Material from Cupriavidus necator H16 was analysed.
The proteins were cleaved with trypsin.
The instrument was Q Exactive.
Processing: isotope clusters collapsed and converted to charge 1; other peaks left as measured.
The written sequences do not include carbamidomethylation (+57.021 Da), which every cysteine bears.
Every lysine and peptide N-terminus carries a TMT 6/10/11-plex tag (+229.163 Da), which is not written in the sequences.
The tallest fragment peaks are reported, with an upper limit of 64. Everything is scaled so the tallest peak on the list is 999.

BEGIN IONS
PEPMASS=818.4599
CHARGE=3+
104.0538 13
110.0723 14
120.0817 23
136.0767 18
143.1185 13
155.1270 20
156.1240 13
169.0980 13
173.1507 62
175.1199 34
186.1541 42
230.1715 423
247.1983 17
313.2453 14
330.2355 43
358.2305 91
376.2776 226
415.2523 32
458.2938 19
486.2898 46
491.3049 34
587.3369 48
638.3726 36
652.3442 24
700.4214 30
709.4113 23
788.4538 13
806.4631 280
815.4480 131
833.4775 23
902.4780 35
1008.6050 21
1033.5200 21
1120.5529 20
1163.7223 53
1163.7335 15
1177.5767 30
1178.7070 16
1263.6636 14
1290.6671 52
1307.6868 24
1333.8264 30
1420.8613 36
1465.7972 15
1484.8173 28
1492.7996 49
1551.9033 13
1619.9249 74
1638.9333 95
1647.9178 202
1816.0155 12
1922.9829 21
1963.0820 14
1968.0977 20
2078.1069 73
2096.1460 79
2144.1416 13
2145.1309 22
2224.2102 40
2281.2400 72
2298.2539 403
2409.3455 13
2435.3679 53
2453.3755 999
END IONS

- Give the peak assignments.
  2453.3755: prec+
230.1715: tag ion
806.4631: y5+
376.2776: y1+
1647.9178: b12+
815.4480: b6+
1638.9333: y11+
358.2305: b1+
2096.1460: y16+
1619.9249: a12+
2078.1069: b16+
1163.7223: y6+
1290.6671: b11+
587.3369: b4+
486.2898: b3+
330.2355: a1+
638.3726: y3+
1420.8613: y9+
902.4780: b7+
491.3049: y2+
415.2523: b2+
700.4214: b5+
1177.5767: b10+
1333.8264: y8+
120.0817: imm(F)
709.4113: y4+
1033.5200: b8+
1120.5529: b9+
1968.0977: y14+
458.2938: a3+
1963.0820: b15+
169.0980: int PA
1551.9033: y10+
104.0538: imm(M)
788.4538: y5-H2O+
1816.0155: b14+

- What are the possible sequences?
  QGATLDSMSGLKPAFDK - confident

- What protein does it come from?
  Acetyl-CoA acetyltransferase (phaA, P14611), residues 222 to 238.

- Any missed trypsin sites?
  The peptide contains none.